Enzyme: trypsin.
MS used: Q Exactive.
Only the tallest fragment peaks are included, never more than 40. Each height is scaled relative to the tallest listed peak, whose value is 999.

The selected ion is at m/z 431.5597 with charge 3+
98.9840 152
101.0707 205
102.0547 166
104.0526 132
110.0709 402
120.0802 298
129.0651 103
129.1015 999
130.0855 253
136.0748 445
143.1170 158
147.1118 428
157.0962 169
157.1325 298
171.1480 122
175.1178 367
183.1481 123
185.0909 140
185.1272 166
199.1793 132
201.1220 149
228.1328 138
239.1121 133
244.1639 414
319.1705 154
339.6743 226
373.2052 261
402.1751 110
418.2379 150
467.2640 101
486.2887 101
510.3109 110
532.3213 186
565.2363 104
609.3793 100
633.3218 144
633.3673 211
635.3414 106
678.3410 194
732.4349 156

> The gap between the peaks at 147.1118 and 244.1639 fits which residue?
The observed gap, 97.0521, agrees with the residue mass of proline (P), 97.0528.

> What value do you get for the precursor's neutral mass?
The m/z less the proton mass (1.00728), all multiplied by 3, is 1291.657 Da.

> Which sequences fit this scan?
HTYYAQVSVPK
Estimated confidence: 99%
Runners-up: none found

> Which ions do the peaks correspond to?
| m/z | ion |
|---|---|
| 147.1118 | y1 |
| 244.1639 | y2 |
| 239.1121 | b2 |
| 402.1751 | b3 |
| 565.2363 | b4 |
| 129.1015 | y1-H2O |
| 130.0855 | y1-NH3 |
| 101.0707 | imm. Q |
| 110.0709 | imm. H |
| 136.0748 | imm. Y |

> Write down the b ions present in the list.
b2, b3 and b4.

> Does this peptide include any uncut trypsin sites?
It has none.

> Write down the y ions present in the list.
y1 and y2.